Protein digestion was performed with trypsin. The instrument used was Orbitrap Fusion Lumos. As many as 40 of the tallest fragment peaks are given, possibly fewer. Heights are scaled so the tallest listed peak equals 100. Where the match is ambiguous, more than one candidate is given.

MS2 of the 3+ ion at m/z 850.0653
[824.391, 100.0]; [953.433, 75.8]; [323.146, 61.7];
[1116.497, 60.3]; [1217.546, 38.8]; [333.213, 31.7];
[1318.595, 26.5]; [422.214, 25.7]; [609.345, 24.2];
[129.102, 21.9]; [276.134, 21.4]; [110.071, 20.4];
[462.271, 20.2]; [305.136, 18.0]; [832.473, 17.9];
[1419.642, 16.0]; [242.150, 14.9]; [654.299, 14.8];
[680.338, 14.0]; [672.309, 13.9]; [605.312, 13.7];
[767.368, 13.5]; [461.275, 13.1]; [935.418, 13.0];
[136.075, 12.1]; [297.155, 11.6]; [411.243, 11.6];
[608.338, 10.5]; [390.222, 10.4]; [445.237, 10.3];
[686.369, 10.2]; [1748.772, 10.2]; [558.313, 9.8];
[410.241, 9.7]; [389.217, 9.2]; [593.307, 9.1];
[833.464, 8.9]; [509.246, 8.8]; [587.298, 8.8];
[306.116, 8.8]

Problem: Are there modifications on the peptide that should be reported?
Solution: Modifications to report: none.

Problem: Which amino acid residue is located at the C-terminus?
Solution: Residue: arginine (R).

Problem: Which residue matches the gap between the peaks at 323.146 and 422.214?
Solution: The spacing of 99.068 matches valine (V), whose residue mass is 99.068.

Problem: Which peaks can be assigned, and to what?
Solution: {"y4": 462.271, "y5 +M": 593.307, "y5^2+": 297.155, "y6 +S": 680.338, "y7 +S": 767.368, "y8 +G": 824.391, "y9 +E": 953.433, "y10 +Y": 1116.497, "y11 +T": 1217.546, "y12 +T": 1318.595, "y13 +T": 1419.642, "y16 +PTM": 1748.772, "b3 +ANH": 323.146, "b4 +V": 422.214, "b5 +S": 509.246, "b6 +Y": 672.309, "y4-NH3": 445.237, "y9-H2O": 935.418, "b3-H2O": 305.136, "b3-NH3": 306.116, "b6-H2O": 654.299, "internal YKP": 389.217, "imm(H)": 110.071, "imm(Y)": 136.075}

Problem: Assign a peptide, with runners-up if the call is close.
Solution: ANHVSYKPTMTTTYEGSSMSLSR
ID confidence: 0.99
Not ruled out: -